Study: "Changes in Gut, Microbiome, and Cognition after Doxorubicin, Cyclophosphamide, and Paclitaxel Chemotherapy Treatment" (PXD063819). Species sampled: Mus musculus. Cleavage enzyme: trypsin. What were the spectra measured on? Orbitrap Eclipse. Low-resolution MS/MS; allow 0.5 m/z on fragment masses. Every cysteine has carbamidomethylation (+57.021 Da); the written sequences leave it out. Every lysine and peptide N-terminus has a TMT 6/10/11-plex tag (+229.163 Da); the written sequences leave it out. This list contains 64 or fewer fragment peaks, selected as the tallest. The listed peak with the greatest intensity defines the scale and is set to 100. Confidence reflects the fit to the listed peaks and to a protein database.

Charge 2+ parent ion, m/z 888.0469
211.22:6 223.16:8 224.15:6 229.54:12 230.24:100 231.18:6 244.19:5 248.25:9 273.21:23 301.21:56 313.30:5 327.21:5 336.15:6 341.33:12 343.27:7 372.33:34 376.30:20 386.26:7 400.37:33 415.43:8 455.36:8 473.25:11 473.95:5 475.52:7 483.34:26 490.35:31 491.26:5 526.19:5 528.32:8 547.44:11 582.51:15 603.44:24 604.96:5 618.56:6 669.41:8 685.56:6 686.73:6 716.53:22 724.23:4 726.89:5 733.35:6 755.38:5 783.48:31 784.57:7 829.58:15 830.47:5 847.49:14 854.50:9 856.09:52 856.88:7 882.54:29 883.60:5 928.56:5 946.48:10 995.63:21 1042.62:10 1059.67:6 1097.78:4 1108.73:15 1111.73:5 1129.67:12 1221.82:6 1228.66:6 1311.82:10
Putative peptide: AVM[Oxidation]VSNVLLINK
Chance of being right: 99%
Next best: nothing close
Modifications: oxidation on M3
Chemical formula: C74[13C]8H145N17[15N]2O21S
Calculated mass: 1774.0792 Da
Mass error: +0.0 ppm
Bonds covered: 11 of 11
Neutral mass: 1774.079 Da
Order not fixed by the main ion series: none
Assigned peaks: 301.21 b1 | 372.33 a2 | 400.37 b2 | 490.35 y2 | 603.44 y3 | 273.21 a1 | 716.53 y4 | 376.30 y1 | 829.58 y5 | 847.49 b6 | 1129.67 y8 | 473.25 y2-NH3 | 547.44 b3 | 946.48 b7 | 1042.62 y7 or b8-NH3 | 1228.66 y9 | 733.35 b5 | 1059.67 b8 | 928.56 b7-H2O | 491.26 y2 13C | 1111.73 y8-H2O